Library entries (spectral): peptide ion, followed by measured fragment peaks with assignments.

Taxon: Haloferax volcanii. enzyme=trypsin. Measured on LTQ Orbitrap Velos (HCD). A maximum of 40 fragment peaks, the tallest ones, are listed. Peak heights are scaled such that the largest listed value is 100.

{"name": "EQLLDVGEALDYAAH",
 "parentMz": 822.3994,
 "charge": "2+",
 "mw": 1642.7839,
 "peak_list": [[102.055,15,"a(1)"],[110.071,23,"imm. H"],[129.066,27],[136.075,4,"imm. Y"],[147.076,17],[156.076,64,"y(1)"],[187.072,5,"int(GE)"],[187.107,5,"int(DV-CO)"],[199.180,8,"int(LL-CO)"],[212.102,9],[213.420,5],[215.102,5,"int(DV)"],[227.114,32,"y(2)"],[227.175,6,"int(LL)"],[240.098,67,"b(2)-H2O"],[241.081,15,"b(2)-NH3"],[258.108,100,"b(2)"],[272.123,5,"int(DVG)"],[273.635,6],[279.098,9,"int(DY)"],[286.141,5,"int(VGE)"],[298.150,21,"y(3)"],[300.158,9,"int(ALD)"],[325.185,12],[326.171,5],[342.202,16,"int(LLD)"],[353.182,32,"b(3)-H2O"],[371.191,25,"b(3)"],[401.167,5,"int(DVGE)"],[461.214,15,"y(4)"],[463.214,6],[468.208,5],[472.201,6],[486.221,7],[576.240,15,"y(5)"],[585.292,7],[689.333,6],[946.436,16],[1007.962,5],[1045.494,6,"y(10)"]]}
How sure: confident, 98%